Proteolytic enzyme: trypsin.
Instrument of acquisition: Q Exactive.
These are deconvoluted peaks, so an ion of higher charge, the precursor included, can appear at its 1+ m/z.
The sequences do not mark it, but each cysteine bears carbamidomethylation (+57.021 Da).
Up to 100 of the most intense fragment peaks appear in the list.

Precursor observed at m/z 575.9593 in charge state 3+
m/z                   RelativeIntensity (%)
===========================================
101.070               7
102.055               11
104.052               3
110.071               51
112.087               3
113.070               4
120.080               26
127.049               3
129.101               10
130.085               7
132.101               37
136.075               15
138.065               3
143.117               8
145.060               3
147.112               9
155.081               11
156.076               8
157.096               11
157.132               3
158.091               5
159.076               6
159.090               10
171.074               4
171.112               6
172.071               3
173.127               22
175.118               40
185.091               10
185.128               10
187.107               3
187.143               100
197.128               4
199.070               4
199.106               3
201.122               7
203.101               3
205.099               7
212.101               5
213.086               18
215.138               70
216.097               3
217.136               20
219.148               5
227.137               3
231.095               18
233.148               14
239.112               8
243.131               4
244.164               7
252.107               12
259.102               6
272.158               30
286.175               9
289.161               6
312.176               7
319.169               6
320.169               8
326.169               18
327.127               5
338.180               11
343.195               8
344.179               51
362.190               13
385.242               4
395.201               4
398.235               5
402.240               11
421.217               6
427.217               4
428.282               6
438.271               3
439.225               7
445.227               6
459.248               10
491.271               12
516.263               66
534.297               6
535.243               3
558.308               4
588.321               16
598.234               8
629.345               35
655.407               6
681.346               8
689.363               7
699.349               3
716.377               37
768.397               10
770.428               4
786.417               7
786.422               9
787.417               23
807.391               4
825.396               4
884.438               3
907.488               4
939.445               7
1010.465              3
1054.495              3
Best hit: TLHSIESGNASLGFHR 99%
Modified residues: none | Chemical formula: C74H116N24O24 | Theoretical neutral mass: 1724.8594 Da | Error: -1.9 ppm | Share of listed intensity explained: 54% | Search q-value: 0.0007 | Precursor neutral mass: 1724.856 Da | Peptide ends: one end was not made by the enzyme | Residues the ladder does not order: T1-L2, H3-S4, I5-E6, S7-G8
Peak annotations: 102.055 [Imm-E], 110.071 [Imm-H], 112.087 [Imm-R-NH3], 120.080 [Imm-F], 127.049 [int SG-H2O], 143.117 [int LG-CO], 145.060 [int SG], 158.091 [y1-NH3+], 159.076 [int AS], 171.112 [int LG], 172.071 [int GN], 173.127 [int SI-CO], 175.118 [y1+], 187.143 [a2+], 197.128 [b2-H2O+], 201.122 [int SI], 215.138 [b2+], 243.131 [int IE], 259.102 [int SGN], 272.158 [int ASL], 312.176 [y2+], 320.169 [int LHS-H2O], 338.180 [int LHS], 421.217 [b4-H2O+], 439.225 [b4+], 459.248 [y3+], 516.263 [y4+], 534.297 [b5-H2O+], 629.345 [y5+], 681.346 [b6+], 699.349 [y6-NH3+], 716.377 [y6+], 787.417 [y7+], 807.391 [b8-H2O+], 825.396 [b8+], 884.438 [y8-NH3+], 939.445 [b9+]